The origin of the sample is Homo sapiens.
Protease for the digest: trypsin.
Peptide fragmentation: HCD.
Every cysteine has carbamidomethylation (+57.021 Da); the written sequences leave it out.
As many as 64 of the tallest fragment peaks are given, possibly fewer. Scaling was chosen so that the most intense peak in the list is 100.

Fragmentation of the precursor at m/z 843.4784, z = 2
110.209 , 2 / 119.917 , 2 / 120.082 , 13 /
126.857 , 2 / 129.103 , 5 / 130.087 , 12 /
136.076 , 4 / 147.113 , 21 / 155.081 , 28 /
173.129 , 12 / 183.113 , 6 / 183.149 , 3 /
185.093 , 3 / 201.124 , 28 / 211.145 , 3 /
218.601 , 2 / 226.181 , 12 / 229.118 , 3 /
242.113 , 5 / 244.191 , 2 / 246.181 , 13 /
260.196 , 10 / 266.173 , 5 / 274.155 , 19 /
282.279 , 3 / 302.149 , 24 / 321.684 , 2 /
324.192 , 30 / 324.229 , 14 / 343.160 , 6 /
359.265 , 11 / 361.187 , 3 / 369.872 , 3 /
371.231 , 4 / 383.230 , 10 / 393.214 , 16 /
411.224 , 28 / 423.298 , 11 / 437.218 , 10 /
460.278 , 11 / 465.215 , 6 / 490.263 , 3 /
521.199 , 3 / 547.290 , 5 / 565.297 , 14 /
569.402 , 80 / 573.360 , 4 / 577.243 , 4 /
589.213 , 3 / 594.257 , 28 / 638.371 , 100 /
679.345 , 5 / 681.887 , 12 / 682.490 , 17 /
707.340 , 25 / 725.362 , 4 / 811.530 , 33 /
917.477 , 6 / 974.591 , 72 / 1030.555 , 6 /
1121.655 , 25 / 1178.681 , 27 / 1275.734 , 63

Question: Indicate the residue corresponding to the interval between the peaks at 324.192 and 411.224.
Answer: Subtraction gives 87.032, which matches the residue mass of serine (S) (87.032).

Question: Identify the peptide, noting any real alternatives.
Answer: [Gln->pyro-Glu]-QVLSPGFYEIPILVK
Confidence in the match: 99%

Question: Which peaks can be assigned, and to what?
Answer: y1 = 147.113, y2 = 246.181, y3 = 359.265, y5 = 569.402, y6 = 682.490, y7 = 811.530, y8 = 974.591, y9 = 1121.655, y10 = 1178.681, y11 = 1275.734, y11++ = 638.371, y12++ = 681.887, b3 = 324.192, b4 = 411.224, b6 = 565.297, y1-H2O = 129.103, y1-NH3 = 130.087, b4-H2O = 393.214, b5-H2O = 490.263, b6-H2O = 547.290, a2 = 183.113, a4 = 383.230, internal PG = 155.081, internal LS-CO = 173.129, internal IP-CO = 183.149, internal SP = 185.093, internal LS = 201.124, internal IP = 211.145, internal SPG = 242.113, internal PGF = 302.149, internal IPI = 324.229, internal PILV = 423.298, internal PGFY = 465.215, internal PGFYE = 594.257, internal PGFYEI = 707.340, immonium F = 120.082, immonium Y = 136.076